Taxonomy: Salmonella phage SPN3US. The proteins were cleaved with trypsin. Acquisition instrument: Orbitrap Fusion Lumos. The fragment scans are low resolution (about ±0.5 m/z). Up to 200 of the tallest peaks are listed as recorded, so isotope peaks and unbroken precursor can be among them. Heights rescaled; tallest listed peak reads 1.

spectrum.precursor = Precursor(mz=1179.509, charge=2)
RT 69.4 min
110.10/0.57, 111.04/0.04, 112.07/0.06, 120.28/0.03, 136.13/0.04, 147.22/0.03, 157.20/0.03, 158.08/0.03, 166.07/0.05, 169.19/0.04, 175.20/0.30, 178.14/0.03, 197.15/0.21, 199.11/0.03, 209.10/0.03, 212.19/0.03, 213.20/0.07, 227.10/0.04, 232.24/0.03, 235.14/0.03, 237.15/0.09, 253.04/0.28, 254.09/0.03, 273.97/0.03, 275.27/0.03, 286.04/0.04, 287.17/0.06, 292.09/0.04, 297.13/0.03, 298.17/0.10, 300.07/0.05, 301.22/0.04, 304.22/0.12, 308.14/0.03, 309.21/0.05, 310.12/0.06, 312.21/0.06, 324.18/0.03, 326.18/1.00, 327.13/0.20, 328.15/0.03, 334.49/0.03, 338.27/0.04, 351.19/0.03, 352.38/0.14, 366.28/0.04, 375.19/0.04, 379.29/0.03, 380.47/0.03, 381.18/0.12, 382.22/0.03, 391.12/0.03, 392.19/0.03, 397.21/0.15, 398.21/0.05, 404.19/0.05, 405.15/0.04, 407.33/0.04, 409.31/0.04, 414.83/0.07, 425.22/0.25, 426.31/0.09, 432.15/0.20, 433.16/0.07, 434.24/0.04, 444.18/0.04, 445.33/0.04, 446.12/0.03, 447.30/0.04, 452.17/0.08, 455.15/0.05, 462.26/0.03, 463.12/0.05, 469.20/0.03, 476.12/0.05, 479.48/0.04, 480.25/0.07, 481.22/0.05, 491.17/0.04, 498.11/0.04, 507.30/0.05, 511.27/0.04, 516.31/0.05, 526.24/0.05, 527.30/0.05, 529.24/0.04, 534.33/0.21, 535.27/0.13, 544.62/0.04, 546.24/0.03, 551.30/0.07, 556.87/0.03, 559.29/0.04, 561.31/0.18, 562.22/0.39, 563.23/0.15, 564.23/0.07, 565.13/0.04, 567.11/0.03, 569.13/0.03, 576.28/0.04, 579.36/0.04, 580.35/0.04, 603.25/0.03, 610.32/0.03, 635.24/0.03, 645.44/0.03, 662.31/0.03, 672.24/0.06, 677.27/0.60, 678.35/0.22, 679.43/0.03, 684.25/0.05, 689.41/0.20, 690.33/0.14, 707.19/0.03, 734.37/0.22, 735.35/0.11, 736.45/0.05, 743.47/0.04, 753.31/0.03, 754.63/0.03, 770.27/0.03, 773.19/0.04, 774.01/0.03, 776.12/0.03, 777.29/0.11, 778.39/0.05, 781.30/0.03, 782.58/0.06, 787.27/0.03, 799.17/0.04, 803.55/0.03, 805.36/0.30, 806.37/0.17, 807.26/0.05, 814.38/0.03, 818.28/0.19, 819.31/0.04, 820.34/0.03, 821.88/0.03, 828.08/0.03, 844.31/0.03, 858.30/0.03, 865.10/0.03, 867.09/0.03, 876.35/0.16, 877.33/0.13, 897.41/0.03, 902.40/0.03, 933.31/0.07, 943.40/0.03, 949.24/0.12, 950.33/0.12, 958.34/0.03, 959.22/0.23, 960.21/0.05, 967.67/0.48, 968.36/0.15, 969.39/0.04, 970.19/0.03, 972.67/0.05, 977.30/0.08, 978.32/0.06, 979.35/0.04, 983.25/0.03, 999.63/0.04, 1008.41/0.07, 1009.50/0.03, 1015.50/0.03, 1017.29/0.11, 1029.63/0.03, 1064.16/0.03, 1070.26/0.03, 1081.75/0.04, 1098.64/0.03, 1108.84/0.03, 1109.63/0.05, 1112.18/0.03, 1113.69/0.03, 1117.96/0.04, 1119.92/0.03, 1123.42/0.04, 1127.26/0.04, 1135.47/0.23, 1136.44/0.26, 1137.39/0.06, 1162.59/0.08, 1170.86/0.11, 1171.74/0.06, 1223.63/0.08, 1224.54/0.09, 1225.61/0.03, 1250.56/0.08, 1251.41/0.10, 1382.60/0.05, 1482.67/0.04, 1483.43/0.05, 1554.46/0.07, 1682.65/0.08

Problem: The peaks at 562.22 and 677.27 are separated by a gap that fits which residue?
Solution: Delta = 115.05; match: aspartate (D) (residue mass 115.03).

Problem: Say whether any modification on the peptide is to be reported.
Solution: Yep: an acetaldehyde adduct on the N-terminus.

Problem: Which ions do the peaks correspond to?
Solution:
326.18  b3
677.27  b6
110.10  imm H
967.67  y16++
562.22  b5
175.20  y1
805.36  b8
425.22  b4
1135.47  y8
678.35  b6 isotope
734.37  b7
197.15  b2
534.33  a5
689.41  y5
432.15  y3
818.28  y6
561.31  y4
806.37  b8 isotope
876.35  b9
563.23  b5 isotope
397.21  a4
304.22  y2
949.24  y7
1017.29  y17++
777.29  a8 or y12++
735.35  b7 isotope
298.17  a3
426.31  b4 isotope
1223.63  b12
1250.56  y9
433.16  y3 isotope
112.07  a1
169.19  a2
819.31  y6 isotope
1482.67  y11
308.14  b3-H2O
787.27  b8-H2O
858.30  b9-H2O

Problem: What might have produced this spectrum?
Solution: (+26.02)-IGEVHDGAATMDWMEQEQER, high, 90%

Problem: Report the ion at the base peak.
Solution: Assignment for m/z 326.18: b3, i.e. the first 3 residues (IGE), charge 1+.